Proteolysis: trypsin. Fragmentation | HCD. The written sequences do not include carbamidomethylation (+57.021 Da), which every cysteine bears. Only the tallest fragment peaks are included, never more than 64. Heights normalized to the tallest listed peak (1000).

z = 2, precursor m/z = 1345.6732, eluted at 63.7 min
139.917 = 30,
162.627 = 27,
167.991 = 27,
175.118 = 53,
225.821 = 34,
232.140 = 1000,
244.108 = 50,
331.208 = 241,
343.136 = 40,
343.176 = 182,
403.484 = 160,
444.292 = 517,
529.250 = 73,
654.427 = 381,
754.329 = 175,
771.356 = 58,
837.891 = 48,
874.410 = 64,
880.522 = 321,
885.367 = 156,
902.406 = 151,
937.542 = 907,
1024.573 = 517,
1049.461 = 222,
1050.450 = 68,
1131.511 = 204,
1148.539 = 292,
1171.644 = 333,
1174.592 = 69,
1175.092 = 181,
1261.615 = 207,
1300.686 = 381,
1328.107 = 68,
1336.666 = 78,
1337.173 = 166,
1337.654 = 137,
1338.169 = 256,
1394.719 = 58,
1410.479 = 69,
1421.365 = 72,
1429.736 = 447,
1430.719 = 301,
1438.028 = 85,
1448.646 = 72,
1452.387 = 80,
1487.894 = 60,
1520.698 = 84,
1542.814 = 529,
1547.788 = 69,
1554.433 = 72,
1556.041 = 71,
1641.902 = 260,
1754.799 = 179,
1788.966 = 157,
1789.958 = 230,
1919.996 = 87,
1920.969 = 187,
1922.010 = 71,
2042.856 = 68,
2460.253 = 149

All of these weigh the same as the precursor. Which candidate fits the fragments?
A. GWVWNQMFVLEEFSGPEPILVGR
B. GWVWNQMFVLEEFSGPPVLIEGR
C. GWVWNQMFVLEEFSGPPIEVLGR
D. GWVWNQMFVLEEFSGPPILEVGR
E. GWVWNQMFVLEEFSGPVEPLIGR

Choice A (GWVWNQMFVLEEFSGPEPILVGR). For the b and y ions, the match counts are 24 for A, 21 for B, 22 for C, 22 for D and 21 for E.

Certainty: 99%
Fragment ions: y1 (175.12) | y2 (232.14) | b2 (244.11) | y3 (331.21) | b3 (343.18) | y4 (444.29) | b4 (529.25) | y6 (654.43) | b6-NH3 (754.33) | b6 (771.36) | y8 (880.52) | b7-NH3 (885.37) | b7 (902.41) | y9 (937.54) | y10 (1024.57) | b8 (1049.46) | b9-NH3 (1131.51) | b9 (1148.54) | y11 (1171.64) | y20(2+) (1174.59) | y20(2+) isotope (1175.09) | b10 (1261.62) | y12 (1300.69) | p-H2O(2+) (1336.67) | p-NH3(2+) (1337.17) | y13 (1429.74) | y14 (1542.81) | y15 (1641.90) | y16 (1788.97) | y16 isotope (1789.96) | y17 (1920.00)